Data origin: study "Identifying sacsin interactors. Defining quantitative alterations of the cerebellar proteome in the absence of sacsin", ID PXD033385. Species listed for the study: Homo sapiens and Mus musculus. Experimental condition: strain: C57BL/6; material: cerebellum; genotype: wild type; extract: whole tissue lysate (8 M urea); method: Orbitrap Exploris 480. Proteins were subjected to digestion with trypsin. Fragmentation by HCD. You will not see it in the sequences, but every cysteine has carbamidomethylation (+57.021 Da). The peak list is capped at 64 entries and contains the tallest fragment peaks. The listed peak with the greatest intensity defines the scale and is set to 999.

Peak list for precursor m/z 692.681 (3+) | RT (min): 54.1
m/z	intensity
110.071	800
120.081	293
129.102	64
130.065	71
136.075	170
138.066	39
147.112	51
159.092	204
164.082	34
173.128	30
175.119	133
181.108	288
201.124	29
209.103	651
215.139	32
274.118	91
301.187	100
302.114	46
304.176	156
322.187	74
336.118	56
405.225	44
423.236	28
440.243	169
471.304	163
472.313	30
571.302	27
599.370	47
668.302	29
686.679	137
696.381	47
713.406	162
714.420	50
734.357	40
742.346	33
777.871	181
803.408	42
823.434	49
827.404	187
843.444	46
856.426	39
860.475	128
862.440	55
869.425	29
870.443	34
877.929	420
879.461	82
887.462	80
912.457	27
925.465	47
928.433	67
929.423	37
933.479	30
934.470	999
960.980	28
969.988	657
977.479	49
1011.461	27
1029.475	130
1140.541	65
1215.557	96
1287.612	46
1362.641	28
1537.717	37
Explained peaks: 175.119: y1 +R; 440.243: y7^2; 734.357: y11^2; 777.871: y12^2 +S; 827.404: y13^2 +V; 877.929: y14^2 +T; 934.470: y15^2 +L; 969.988: y16^2 +A; 209.103: b2 +HA; 322.187: b3 +L; 423.236: b4 +T; 977.479: y8-NH3; 1140.541: y9-NH3; 1287.612: y10-NH3; 1537.717: y12-NH3; 925.465: y15-H2O^2; 960.980: y16-H2O^2; 304.176: b3-H2O; 405.225: b4-H2O; 181.108: a2; 686.679: precursor-H2O^3; 173.128: int. TV-CO; 201.124: int. TV; 215.139: int. LT; 110.071: imm(H); 120.081: imm(F); 136.075: imm(Y)
Leading candidate: HALTVSYFYDATRNVYR (confidence 0.99)
Modified residues: none | Formula: C95H138N26O27 | Calculated mass: 2075.0225 Da | Bond coverage: 8 of 16 | Observed mass: 2075.021 Da | Order not fixed by the main ion series: Y7-D10, A11-Y16